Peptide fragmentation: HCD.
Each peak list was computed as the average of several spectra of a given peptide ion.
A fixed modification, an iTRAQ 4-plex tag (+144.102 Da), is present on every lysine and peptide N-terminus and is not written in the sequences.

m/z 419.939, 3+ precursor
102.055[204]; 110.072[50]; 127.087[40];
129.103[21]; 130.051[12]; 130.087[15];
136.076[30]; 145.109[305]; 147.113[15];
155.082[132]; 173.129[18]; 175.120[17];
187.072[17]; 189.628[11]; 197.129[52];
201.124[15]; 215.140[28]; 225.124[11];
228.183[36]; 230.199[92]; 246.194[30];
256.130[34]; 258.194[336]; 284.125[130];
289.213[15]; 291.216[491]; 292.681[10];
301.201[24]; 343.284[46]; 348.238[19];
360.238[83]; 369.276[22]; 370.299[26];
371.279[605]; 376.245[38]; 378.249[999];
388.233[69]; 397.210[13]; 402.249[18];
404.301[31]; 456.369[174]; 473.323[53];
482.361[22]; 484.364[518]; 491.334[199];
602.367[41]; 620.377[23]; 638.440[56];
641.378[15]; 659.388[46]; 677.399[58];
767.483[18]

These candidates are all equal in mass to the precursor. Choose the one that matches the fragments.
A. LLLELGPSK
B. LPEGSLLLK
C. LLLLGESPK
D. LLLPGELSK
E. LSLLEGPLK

(D)

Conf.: 0.99
What each peak is:
102.06	immonium E
127.09	PG-CO internal
145.11	intact tag
155.08	PG internal
173.13	LS-CO internal
187.07	GE internal
189.63	y2++
201.12	LS internal
230.20	a1
258.19	b1
284.13	PGE internal
291.22	y1
343.28	a2
360.24	y2-H2O
371.28	b2
378.25	y2
397.21	LPGE internal
456.37	a3
473.32	y3-H2O
484.36	b3
491.33	y3
602.37	y4-H2O
620.38	y4
638.44	b5
659.39	y5-H2O
677.40	y5
767.48	b6